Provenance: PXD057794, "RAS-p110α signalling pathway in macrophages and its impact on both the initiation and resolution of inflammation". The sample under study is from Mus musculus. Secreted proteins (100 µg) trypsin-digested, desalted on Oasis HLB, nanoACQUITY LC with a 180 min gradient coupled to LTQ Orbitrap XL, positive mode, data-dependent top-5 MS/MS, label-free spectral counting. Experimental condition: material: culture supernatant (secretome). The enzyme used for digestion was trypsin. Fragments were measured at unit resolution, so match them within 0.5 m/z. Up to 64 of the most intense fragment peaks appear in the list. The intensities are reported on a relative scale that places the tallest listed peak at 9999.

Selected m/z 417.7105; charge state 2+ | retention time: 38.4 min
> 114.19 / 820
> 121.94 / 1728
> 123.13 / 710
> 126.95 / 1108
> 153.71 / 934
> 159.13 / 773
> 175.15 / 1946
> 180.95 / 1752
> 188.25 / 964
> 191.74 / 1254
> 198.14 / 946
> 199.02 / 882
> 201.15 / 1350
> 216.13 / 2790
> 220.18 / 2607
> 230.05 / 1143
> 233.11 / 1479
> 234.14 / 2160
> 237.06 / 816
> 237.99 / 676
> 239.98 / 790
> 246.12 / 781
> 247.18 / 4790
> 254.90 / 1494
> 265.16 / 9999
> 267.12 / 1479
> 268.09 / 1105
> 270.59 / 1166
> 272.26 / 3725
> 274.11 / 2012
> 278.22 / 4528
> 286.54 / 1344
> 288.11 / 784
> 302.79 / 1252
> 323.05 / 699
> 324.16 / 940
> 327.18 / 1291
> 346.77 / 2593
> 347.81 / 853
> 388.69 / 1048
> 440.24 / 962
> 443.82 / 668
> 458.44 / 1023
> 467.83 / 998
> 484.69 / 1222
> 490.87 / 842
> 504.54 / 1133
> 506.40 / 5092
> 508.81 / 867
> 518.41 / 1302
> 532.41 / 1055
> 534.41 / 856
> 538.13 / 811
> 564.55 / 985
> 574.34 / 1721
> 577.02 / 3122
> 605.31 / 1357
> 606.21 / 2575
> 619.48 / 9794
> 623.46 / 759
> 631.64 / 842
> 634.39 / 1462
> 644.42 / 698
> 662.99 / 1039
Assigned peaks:
y1 +R 175.15
y2 +A 246.12
y4 +EM 506.40
y5 +L 619.48
b2 +SQ 216.13
b4 +LE 458.44
b2-H2O 198.14
b4-H2O 440.24
a2 188.25
Putative peptide: SQLEMAR, probability 95%
Molecular formula: C33H59N11O12S
Explained intensity: 22%
Backbone bonds with an ion: 5 of 6
Taxon: Mus musculus
Neutral mass: 833.406 Da